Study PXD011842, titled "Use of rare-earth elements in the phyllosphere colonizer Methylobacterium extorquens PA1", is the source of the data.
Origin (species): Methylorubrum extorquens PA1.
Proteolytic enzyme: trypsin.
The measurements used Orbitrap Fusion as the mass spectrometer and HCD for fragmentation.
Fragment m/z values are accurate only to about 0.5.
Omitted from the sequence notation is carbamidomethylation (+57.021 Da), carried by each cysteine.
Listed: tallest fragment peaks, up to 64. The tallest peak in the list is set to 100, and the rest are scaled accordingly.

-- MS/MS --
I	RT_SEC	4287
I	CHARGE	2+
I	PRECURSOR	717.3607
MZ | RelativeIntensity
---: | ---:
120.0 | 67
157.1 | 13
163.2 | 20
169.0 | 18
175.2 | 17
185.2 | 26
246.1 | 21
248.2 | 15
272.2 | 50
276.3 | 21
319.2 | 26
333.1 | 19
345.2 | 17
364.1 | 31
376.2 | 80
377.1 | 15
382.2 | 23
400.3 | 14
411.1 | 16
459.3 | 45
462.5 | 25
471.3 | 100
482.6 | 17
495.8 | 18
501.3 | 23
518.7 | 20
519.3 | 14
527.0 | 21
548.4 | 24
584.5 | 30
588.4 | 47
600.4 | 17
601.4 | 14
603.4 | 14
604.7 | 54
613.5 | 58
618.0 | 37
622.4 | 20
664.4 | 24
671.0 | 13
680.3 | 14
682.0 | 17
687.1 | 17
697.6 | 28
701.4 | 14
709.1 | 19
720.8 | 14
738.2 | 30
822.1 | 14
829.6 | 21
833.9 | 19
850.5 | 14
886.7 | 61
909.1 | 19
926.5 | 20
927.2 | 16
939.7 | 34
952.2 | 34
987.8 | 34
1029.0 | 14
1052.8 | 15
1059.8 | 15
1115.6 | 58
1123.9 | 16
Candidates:
- (+43.01)-FQGATGQLENVAR [fairly high]
Modified residues: carbamylation on the N-terminus; Elemental formula: C60H96N20O21; Intensity explained: 33%; Bond coverage: 11 of 12; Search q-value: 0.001; Taxon: Methylorubrum extorquens
Peak annotations: 120.0 -> immonium F | 157.1 -> y1-H2O | 163.2 -> a1 | 175.2 -> y1 | 246.1 -> y2 | 319.2 -> b2 | 345.2 -> y3 | 376.2 -> b3 | 377.1 -> b3 isotope | 459.3 -> y4 | 548.4 -> b5 | 588.4 -> y5 | 622.4 -> y12²⁺ | 701.4 -> y6 | 829.6 -> y7 | 886.7 -> y8 | 1115.6 -> y11